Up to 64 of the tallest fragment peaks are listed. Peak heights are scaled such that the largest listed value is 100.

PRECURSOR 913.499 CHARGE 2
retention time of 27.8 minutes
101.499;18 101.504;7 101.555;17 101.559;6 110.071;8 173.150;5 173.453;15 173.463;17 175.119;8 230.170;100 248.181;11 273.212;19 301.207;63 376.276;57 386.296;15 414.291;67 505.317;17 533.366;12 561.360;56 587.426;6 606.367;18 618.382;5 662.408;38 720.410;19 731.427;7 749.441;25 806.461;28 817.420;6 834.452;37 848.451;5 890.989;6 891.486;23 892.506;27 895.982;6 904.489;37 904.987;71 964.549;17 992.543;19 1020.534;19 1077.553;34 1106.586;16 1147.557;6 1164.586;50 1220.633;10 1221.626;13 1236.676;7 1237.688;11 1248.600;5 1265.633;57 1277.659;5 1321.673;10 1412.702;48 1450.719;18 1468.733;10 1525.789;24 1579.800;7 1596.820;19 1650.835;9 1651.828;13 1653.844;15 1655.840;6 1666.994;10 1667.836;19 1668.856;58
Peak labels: y1 376.276, y2 505.317, y3 606.367, y4 720.410, y5 834.452, y6 1020.534, y7 1077.553, y8 1164.586, y9 1265.633, y10 1412.702, y11 1525.789, b1 301.207, b2 414.291, b3 561.360, b4 662.408, b5 749.441, b6 806.461, b7 992.543, b8 1106.586, b9 1220.633, b10 1321.673, b11 1450.719, y5-NH3 817.420, y8-NH3 1147.557, y9-NH3 1248.600, b5-H2O 731.427, a1 273.212, a2 386.296, a3 533.366, a7 964.549, precursor-H2O^2+ 904.489, precursor-NH3^2+ 904.987, intact tag 230.170, b9 M+1 1221.626
Top candidate: [TMT6plex]-ALFTSGWNNTEK[TMT6plex]
How sure: very high, 99%
Modified residues: a TMT 6/10/11-plex tag on the N-terminus and a TMT 6/10/11-plex tag on K12
Elemental formula: C77[13C]8H130N18[15N]2O24
Matched intensity: 73%
Cleavages seen: 11 of 11
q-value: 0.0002
Protein match: Kelch-like protein 10 (KLHL10, Q6JEL2)
Residues: 66-77
Organism: Homo sapiens
Stretches of unproven order: none

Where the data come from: The sample was prepared from Homo sapiens. Sample details: material: sperm from semen; clinical group: normal. Proteins were digested with trypsin. Spectra were acquired by HCD fragmentation; the instrument was Orbitrap Fusion.